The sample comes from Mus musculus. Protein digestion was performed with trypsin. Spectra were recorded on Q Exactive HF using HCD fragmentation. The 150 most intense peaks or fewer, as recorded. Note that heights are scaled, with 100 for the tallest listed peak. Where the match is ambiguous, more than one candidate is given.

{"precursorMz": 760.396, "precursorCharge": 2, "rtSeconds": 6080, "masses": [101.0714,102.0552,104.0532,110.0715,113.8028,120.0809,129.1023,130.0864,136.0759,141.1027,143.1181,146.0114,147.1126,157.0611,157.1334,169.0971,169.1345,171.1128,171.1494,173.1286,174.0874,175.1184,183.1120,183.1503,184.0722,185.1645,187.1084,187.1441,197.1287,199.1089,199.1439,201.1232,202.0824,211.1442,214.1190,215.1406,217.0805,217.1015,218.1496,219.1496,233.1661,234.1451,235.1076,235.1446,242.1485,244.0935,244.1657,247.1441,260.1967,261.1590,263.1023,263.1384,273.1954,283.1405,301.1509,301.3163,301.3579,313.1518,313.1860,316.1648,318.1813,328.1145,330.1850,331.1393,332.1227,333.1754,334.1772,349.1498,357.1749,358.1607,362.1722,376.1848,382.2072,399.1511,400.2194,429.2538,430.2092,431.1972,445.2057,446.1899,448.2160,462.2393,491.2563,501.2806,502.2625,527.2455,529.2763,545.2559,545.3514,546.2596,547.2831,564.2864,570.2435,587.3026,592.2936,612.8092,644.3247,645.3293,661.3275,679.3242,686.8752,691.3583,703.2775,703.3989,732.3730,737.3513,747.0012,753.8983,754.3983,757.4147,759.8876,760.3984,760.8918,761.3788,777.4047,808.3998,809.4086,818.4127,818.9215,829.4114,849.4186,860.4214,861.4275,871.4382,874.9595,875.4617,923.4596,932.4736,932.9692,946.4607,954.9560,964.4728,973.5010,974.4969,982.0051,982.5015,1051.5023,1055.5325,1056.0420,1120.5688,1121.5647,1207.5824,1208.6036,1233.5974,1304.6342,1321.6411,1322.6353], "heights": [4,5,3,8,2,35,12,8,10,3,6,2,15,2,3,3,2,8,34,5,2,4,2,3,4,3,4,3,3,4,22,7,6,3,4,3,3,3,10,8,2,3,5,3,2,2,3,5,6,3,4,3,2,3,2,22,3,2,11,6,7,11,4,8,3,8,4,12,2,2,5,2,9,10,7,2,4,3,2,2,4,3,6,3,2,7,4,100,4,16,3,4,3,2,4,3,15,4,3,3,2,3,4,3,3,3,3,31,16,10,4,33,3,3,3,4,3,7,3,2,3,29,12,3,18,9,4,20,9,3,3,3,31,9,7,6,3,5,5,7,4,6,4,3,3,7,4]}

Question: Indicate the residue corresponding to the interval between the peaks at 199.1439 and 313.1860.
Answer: They sit 114.0421 apart, and that matches asparagine (N) (residue mass 114.0429).

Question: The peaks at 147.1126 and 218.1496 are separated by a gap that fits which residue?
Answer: Difference 71.0370, in line with alanine (A) (residue mass 71.0371).

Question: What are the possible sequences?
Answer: VVNSFLCLVPDDAK
Confidence: secure, 99%
Other candidates: none found

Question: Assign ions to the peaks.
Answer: 147.1126 y1; 218.1496 y2; 333.1754 y3; 545.2559 y5; 644.3247 y6; 757.4147 y7; 860.4214 y8; 973.5010 y9; 1120.5688 y10; 1321.6411 y12; 661.3275 y12++; 199.1439 b2; 313.1860 b3; 400.2194 b4; 547.2831 b5; 129.1023 y1-H2O; 130.0864 y1-NH3; 201.1232 y2-NH3; 527.2455 y5-H2O; 382.2072 b4-H2O; 529.2763 b5-H2O; 171.1494 a2; 760.3984 precursor++; 169.1345 int. VP-CO; 174.0874 int. NS-CO; 184.0722 int. NS-H2O; 197.1287 int. VP; 202.0824 int. NS; 214.1190 int. VN; 217.1015 int. LC; 233.1661 int. FL-CO; 235.1076 int. SF; 261.1590 int. FL; 283.1405 int. VNS-H2O; 301.1509 int. VNS; 328.1145 int. PDD; 330.1850 int. LCL; 331.1393 int. NSF-H2O; 349.1498 int. NSF; 399.1511 int. PDDA; 429.2538 int. LCLV; 448.2160 int. VNSF; 120.0809 imm(F); 334.1772 y3 isotope; 546.2596 y5 isotope; 645.3293 y6 isotope; 861.4275 y8 isotope; 974.4969 y9 isotope; 1121.5647 y10 isotope; 1322.6353 y12 isotope

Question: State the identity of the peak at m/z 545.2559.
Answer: The identity of the m/z 545.2559 peak is y5: the last 5 residues (PDDAK), charge 1+.

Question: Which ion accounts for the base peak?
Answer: The ion y5 accounts for m/z 545.2559: the last 5 residues (PDDAK), charge 1+.

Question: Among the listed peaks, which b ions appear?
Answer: b2, b3, b4 and b5.

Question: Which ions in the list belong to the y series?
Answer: y1, y2, y3, y5, y6, y7, y8, y9, y10 and y12.